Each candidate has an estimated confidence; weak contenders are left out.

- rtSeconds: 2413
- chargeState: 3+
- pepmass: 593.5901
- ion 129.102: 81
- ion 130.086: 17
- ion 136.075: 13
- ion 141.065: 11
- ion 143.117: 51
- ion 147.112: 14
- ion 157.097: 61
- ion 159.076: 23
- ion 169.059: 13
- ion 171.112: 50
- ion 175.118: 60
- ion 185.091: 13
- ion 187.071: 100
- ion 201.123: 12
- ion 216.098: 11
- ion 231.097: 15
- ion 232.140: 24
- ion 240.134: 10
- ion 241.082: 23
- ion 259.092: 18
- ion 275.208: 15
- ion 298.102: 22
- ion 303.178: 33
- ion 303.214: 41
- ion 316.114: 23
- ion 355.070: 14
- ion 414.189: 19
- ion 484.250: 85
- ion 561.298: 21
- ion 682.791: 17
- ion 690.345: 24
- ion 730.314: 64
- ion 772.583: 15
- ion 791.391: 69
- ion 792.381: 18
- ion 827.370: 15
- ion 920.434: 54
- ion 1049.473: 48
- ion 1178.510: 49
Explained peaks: y1 at 175.118; y2 at 303.214; y4 at 561.298; y5 at 690.345; y6 at 791.391; y7 at 920.434; y8 at 1049.473; y9 at 1178.510; y11++ at 682.791; b2 at 157.097; a2 at 129.102; int(GE-CO) at 159.076; int(GE-H2O) at 169.059; int(GE) at 187.071; int(ET) at 231.097; int(EE-H2O) at 241.082; int(EE) at 259.092; int(GEE-H2O) at 298.102; int(GEE) at 316.114
Assignment: VGEEGEEEETEEEKR
Est. probability: 99%
Modifications: none | Elemental formula: C70H111N19O35 | Calculated mass: 1777.7490 Da | Error: -0.3 ppm | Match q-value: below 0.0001 | From protein: Uncharacterized protein (LOC100789105, I1MUU1)

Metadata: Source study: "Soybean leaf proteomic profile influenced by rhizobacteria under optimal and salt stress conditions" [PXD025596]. Derived from Glycine max. Sample details: material: leaf; setting: growth chamber, vermiculite; time: 28 days after planting. Protein digestion was performed with trypsin. Tandem mass spectra were obtained on Q Exactive HF.